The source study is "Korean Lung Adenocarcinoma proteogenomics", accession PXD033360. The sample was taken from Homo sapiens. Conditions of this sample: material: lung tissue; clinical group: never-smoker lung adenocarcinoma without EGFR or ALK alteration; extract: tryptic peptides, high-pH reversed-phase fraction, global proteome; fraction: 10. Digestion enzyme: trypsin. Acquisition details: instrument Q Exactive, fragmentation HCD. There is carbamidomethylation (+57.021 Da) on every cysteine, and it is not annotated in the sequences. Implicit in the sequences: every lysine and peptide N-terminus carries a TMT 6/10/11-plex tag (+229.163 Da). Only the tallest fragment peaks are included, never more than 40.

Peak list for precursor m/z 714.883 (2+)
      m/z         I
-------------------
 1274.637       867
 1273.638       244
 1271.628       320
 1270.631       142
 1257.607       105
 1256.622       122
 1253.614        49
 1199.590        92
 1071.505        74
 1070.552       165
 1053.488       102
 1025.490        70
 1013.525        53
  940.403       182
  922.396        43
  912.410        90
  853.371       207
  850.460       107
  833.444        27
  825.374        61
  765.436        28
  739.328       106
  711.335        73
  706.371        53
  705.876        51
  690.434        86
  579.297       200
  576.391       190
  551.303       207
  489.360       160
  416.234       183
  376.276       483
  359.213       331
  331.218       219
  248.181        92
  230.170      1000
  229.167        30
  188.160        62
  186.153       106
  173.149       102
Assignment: EGYCNSLK, confident, 99%
Modifications: only the fixed ones
Elemental formula: C56[13C]8H103N13[15N]2O19S
Cleavages seen: 7 of 7
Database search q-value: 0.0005
Source protein: Cytochrome c oxidase assembly factor 5 (COA5, Q86WW8)
Taxon: Homo sapiens
Observed mass: 1427.751 Da
Fragment annotation:
| m/z | ion |
|---|---|
| 230.170 | tag ion |
| 376.276 | y1 |
| 359.213 | b1 |
| 331.218 | a1 |
| 853.371 | b5 |
| 551.303 | a3 |
| 579.297 | b3 |
| 576.391 | y3 |
| 416.234 | b2 |
| 940.403 | b6 |
| 1070.552 | y7 |
| 489.360 | y2 |
| 850.460 | y5 |
| 739.328 | b4 |
| 1053.488 | b7 |
| 912.410 | a6 |
| 690.434 | y4 |
| 711.335 | a4 |
| 1025.490 | a7 |
| 825.374 | a5 |
| 706.371 | precursor-NH3++ |
| 1013.525 | y6 |
| 705.876 | precursor-H2O++ |
| 922.396 | b6-H2O |
| 833.444 | y5-NH3 |